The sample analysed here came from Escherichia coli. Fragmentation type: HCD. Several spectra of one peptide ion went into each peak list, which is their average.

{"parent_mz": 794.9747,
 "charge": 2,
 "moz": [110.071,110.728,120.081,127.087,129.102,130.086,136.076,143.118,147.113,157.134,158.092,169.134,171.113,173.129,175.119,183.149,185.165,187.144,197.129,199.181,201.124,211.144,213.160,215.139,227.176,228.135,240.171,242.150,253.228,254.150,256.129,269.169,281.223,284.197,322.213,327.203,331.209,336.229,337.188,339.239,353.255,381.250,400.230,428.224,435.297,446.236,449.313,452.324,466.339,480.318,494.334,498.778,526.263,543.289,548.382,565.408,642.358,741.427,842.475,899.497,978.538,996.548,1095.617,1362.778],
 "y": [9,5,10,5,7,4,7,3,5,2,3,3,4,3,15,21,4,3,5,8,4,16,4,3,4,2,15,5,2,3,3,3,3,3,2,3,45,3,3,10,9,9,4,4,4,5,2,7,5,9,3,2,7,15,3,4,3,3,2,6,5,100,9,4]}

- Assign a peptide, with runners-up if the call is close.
  LLGPIVPGTVVPN(deam)GVR (99%)

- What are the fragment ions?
  143.118 = internal LG-28, 158.092 = y1-17, 169.134 = internal VP-28, 171.113 = internal LG, 173.129 = internal TV-28, 175.119 = y1, 183.149 = internal PI-28, 185.165 = internal IV-28, 197.129 = internal VP, 199.181 = a2, 201.124 = internal TV, 211.144 = internal PI, 213.160 = internal IV, 227.176 = b2, 254.150 = internal VPG, 256.129 = internal PGT, 284.197 = b3, 331.209 = y3, 353.255 = a4, 381.250 = b4, 428.224 = y4-18, 446.236 = y4, 466.339 = a5, 494.334 = b5, 498.778 = y10(2+), 526.263 = y5-17, 543.289 = y5, 642.358 = y6, 741.427 = y7, 842.475 = y8, 899.497 = y9, 978.538 = y10-18, 996.548 = y10, 1095.617 = y11, 1362.778 = y14

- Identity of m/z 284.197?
  Assignment for m/z 284.197: b3, i.e. the first 3 residues (LLG), charge 1+.

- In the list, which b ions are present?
  b2, b3, b4 and b5.

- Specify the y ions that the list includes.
  y1, y3, y4, y5, y6, y7, y8, y9, y10, y11 and y14.

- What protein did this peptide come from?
  2-methylcitrate dehydratase (prpD, P77243), residues 60 to 75.